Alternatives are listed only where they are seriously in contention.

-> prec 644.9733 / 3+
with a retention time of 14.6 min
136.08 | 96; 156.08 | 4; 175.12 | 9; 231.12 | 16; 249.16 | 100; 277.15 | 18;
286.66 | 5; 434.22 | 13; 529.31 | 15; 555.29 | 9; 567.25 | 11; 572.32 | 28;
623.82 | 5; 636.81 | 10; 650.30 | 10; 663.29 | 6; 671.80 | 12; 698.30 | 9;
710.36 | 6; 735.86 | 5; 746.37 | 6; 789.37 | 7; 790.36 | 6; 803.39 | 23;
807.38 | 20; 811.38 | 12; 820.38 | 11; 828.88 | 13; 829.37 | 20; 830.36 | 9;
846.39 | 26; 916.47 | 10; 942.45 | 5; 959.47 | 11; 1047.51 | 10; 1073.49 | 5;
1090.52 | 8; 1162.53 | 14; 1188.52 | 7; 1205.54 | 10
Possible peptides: no reliable match

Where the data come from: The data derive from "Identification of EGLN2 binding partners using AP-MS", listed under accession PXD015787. The sample originates from Homo sapiens. Conditions of this sample: material: cell lysate GST pull-down; extract: GST affinity purification, tryptic peptides. Proteins were proteolysed with trypsin. Data were collected with HCD fragmentation on Q Exactive.